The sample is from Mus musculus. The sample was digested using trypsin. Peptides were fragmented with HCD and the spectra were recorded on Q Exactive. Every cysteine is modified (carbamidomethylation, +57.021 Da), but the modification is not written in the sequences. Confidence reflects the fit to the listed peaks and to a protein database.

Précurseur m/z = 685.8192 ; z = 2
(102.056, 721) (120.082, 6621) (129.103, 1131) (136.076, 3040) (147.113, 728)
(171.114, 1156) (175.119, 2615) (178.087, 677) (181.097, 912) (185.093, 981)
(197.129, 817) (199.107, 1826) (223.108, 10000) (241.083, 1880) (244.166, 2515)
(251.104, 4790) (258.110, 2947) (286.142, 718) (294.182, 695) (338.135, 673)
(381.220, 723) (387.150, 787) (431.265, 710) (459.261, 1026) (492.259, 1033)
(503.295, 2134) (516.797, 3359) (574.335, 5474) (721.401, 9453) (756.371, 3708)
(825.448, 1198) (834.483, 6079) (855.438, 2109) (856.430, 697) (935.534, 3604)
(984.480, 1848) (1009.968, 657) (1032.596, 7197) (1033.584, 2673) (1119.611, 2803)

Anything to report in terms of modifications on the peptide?
Yes. What should be reported: acetylation on the N-terminus.

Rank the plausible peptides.
(ac)-SEQEVTYSMVR (confidence 0.99)

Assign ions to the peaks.
- 175.12: y(1)
- 492.26: y(4)
- 756.37: y(6)
- 855.44: y(7)
- 984.48: y(8)
- 387.15: b(3)
- 241.08: b(2)-H2O
- 102.06: a(1)
- 136.08: Y immonium

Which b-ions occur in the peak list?
b3.

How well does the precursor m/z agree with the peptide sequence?
Theoretical m/z 685.8165; mass error +4.0 ppm.